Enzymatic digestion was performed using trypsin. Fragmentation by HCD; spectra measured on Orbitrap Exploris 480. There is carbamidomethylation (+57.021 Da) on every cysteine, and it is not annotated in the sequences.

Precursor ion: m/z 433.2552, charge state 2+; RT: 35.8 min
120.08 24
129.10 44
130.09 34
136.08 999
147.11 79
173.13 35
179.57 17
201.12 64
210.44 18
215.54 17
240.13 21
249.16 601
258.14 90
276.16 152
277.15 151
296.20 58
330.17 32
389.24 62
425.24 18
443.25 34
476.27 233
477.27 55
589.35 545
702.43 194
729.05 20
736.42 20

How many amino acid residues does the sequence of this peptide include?
Number of residues: 7.

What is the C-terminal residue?
K, lysine.

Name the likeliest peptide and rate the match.
YLISIEK (almost certain)

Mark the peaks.
129.10 [y1-H2O] | 130.09 [y1-NH3] | 136.08 [imm Y] | 147.11 [y1] | 173.13 [int IS-CO] | 201.12 [int IS] | 249.16 [a2] | 258.14 [y2-H2O] | 276.16 [y2] | 277.15 [b2] | 389.24 [y3] | 443.25 [int ISIE] | 476.27 [y4] | 477.27 [b4] | 589.35 [y5] | 702.43 [y6]

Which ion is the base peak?
m/z 136.08 corresponds to imm Y, i.e. the immonium ion of tyrosine.